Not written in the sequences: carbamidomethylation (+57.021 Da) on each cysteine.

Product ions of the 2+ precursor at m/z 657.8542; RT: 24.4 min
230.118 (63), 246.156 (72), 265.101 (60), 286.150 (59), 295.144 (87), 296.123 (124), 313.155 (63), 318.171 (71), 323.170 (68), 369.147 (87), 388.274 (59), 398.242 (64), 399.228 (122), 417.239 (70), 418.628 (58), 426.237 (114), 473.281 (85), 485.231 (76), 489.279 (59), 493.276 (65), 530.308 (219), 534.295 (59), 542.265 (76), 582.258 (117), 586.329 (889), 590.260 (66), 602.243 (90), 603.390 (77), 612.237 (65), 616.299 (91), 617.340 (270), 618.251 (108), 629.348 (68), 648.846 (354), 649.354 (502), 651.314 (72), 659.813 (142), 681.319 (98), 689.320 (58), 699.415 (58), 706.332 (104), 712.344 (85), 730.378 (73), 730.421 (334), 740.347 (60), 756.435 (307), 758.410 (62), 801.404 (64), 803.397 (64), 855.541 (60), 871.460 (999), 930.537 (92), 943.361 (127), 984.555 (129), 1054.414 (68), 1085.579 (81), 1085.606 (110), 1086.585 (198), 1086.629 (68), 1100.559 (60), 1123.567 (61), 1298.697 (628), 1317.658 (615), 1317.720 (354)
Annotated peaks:
y2 +AR 246.156
y5 +AAT 489.279
y6 +P 586.329
y7 +L 699.415
y8 +G 756.435
y9 +N[Deamidated] 871.460
y10 +I 984.555
y11 +T 1085.606
b2 +QT 230.118
b6 616.299
y11-H2O 2+ 534.295
b3-H2O 313.155
b4-H2O 426.237
b7-NH3 712.344
b12-NH3 1123.567
prec-H2O 2+ 648.846
Putative peptide: QTTIN[Deamidated]GLPAATAR
Estimated confidence: 99%
Competing matches: none
Formula: C55H95N17O20; Calculated monoisotopic mass: 1313.6939 Da; Explained intensity: 36%; Cleavages seen: 8 of 12; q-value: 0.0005; From protein: Hypothetical peptidase (BruAb1_1746, Q57BC0); Position in protein: 370-382; Precursor neutral mass: 1313.694 Da

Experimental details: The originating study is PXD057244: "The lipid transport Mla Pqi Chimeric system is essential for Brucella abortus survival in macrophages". Organism: Brucella abortus. Conditions of this sample: material: cell lysate; extract: Strep-tag affinity pull-down of MpcA (MagStrep XT beads). Proteolytic enzyme: trypsin. Acquisition was done on timsTOF Pro.